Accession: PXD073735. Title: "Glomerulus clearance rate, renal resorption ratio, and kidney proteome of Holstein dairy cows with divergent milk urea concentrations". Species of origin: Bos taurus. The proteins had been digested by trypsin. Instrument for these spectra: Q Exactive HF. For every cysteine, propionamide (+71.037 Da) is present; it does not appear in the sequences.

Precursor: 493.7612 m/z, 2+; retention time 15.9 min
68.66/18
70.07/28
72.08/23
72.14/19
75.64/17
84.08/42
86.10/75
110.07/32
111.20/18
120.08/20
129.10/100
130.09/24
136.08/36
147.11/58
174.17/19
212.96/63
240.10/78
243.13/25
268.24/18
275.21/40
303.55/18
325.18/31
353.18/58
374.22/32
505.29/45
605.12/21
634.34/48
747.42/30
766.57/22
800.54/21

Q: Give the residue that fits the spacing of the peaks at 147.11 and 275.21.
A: Gap of 128.10 observed, consistent with residue mass 128.09 for lysine (K).

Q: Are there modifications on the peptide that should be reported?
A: Yes; cyclisation to pyroglutamate on the N-terminus.

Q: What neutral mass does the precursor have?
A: From (m/z − 1.00728) × 2 we get 985.508 Da.

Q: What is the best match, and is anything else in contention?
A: (-17.03)-QQLETEKK
Confidence in the match: high
Not ruled out: none in contention

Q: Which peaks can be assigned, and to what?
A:
ion	m/z
imm(K-NH3)	84.08
imm(L/I)	86.10
y1-H2O+	129.10
y1-NH3+	130.09
y1+	147.11
b2+	240.10
int LE	243.13
y2+	275.21
a3+	325.18
b3+	353.18
y6++	374.22
y4+	505.29
y5+	634.34
y6+	747.42